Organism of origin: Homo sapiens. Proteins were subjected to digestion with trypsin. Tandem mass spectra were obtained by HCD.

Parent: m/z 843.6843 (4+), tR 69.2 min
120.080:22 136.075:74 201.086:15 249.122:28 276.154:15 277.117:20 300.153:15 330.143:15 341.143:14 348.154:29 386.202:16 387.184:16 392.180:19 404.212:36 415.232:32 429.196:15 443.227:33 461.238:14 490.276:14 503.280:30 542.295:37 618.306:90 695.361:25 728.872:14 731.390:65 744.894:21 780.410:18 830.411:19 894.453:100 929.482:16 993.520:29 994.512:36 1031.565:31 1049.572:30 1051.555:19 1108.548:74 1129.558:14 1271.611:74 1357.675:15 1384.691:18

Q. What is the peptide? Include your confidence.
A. EFAIVPLHAAPGDAVAEIDALYDVYLDVQEK (0.99)

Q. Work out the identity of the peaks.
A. y2 (276.154) | y3 (404.212) | y4 (503.280) | y5 (618.306) | y6 (731.390) | y7 (894.453) | y8 (993.520) | y9 (1108.548) | y10 (1271.611) | y11 (1384.691) | b2 (277.117) | b3 (348.154) | b4 (461.238) | b10 (1049.572) | b14^2+ (695.361) | b15^2+ (744.894) | b16^2+ (780.410) | b20^2+ (994.512) | y3-H2O (386.202) | y3-NH3 (387.184) | b3-H2O (330.143) | b4-H2O (443.227) | b5-H2O (542.295) | b10-H2O (1031.565) | a2 (249.122) | AE internal (201.086) | VAE internal (300.153) | APGD internal (341.143) | LYD internal (392.180) | AEID internal (429.196) | PLHAA internal (490.276) | F immonium (120.080) | Y immonium (136.075)

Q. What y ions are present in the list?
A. y2, y3, y4, y5, y6, y7, y8, y9, y10 and y11.